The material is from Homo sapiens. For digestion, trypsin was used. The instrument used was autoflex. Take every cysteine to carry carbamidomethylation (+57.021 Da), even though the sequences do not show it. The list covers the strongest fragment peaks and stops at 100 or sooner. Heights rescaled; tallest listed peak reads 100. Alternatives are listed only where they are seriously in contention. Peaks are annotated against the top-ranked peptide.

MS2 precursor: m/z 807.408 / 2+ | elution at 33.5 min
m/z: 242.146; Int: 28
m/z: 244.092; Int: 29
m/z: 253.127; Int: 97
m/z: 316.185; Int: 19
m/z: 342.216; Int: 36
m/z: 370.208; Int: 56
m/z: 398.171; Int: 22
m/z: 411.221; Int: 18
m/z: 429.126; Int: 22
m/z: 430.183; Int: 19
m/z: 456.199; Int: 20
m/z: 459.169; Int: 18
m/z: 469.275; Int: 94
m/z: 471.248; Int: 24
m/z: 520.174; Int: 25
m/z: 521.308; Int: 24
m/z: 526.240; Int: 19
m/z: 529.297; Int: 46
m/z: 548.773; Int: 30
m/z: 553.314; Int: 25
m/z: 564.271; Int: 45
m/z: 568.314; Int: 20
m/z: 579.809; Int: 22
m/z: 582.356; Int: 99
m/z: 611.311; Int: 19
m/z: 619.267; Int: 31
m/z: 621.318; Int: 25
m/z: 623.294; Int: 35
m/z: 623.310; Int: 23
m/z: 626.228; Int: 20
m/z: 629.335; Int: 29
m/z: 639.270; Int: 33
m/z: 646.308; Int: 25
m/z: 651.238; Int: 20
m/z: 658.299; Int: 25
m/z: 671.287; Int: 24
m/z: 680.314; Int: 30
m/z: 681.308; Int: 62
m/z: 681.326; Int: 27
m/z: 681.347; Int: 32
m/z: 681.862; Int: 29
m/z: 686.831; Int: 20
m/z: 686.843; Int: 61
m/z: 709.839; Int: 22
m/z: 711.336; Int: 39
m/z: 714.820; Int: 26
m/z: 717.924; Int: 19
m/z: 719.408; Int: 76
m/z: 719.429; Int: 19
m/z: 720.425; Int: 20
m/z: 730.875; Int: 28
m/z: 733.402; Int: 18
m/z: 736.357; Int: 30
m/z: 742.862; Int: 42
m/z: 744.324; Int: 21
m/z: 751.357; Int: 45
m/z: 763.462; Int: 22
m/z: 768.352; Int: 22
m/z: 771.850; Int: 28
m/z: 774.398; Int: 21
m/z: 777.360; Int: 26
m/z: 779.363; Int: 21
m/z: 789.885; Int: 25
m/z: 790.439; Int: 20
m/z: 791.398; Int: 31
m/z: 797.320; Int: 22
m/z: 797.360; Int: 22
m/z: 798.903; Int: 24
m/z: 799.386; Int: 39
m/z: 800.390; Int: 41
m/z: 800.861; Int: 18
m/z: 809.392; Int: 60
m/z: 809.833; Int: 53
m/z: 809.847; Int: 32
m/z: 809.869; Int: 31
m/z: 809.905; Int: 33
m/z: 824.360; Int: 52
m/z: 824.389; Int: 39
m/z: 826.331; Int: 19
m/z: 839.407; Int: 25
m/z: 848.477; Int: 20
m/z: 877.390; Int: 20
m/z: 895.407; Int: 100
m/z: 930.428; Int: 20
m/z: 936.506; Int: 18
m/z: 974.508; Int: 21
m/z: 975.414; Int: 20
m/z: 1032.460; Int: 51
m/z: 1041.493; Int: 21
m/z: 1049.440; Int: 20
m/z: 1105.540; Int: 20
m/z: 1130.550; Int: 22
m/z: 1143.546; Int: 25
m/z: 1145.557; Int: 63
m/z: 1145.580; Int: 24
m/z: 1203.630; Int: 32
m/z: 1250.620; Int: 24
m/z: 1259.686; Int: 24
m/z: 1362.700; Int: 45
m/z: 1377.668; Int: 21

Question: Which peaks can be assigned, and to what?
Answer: y9+ (895.407), b5+ (582.356), y2+ (253.127), b4+ (469.275), b6+ (719.408), y11+ (1145.557), y13++ (686.843), b3+ (370.208), y8+ (824.360), y10+ (1032.460), y11-H2O++ (564.271), a3+ (342.216), y5+ (623.294), b13++ (681.347), y6+ (680.314), b2+ (242.146), precursor-NH3++ (798.903), b10-NH3+ (974.508), b7+ (790.439), y9-H2O+ (877.390), y4+ (526.240)

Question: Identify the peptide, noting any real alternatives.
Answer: {"LQQVLHAGSGPCLPH": "99%"}

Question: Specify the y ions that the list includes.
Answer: y2, y4, y5, y6, y8, y9, y10, y11 and y13.

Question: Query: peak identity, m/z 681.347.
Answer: The annotation at m/z 681.347 is b13++, which stands for the first 13 residues (LQQVLHAGSGPCL), charge 2+.

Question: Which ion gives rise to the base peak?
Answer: That peak, m/z 895.407, is y9+: the last 9 residues (AGSGPCLPH), charge 1+.